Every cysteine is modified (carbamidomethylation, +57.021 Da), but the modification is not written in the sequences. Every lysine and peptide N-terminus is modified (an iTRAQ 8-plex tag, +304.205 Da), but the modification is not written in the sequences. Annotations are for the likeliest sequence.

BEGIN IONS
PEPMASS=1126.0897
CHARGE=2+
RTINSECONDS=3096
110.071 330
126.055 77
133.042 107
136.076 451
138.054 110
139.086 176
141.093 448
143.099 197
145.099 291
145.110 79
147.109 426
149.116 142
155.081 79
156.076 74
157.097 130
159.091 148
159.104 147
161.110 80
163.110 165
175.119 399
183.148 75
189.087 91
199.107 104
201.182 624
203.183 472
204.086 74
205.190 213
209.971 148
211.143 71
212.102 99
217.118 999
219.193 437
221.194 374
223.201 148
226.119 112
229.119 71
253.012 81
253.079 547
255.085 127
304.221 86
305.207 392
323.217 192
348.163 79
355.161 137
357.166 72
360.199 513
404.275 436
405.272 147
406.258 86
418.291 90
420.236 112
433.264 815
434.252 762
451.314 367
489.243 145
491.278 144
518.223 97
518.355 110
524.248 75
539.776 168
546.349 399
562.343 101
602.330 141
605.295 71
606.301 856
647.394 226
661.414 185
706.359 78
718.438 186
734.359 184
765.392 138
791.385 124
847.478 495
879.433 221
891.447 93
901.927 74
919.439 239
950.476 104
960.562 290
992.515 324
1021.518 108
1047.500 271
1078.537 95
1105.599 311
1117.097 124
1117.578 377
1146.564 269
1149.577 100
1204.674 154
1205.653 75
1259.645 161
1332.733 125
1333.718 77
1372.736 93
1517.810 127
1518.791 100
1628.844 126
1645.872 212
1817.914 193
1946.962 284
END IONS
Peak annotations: 175.119 y1 | 360.199 y4 | 489.243 y5 | 602.330 y6 | 765.392 y7 | 879.433 y8 | 992.515 y9 | 1105.599 y10 | 1204.674 y11 | 1332.733 y12 | 1517.810 y14 | 1645.872 y15 | 1817.914 y17 | 434.252 b1 | 491.278 b2 | 606.301 b3 | 734.359 b4 | 791.385 b5 | 919.439 b6 | 1047.500 b7 | 1146.564 b8 | 1259.645 b9 | 1372.736 b10 | 1628.844 y15-NH3 | 406.258 a1 | 891.447 a6 | 1117.097 p-H2O^2 | 1117.578 p-NH3^2 | 136.076 Imm-Y
Ranked matches:
  EGDQGQQVILNYLEGGAR [0.99]
Modifications: only the fixed ones
Elemental formula: C89[13C]7H155N28[15N]O33
Calculated mass: 2250.1547 Da
Bonds covered: 15 of 17
Species: Penaeus vannamei
Precursor neutral mass: 2250.165 Da

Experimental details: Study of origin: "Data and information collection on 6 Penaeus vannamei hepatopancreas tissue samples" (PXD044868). Species sampled: Penaeus vannamei. Experimental condition: material: hepatopancreas; treatment: white spot syndrome virus infection; time: 12 h post infection. Protein cleavage by trypsin. Instrument of acquisition: Q Exactive HF.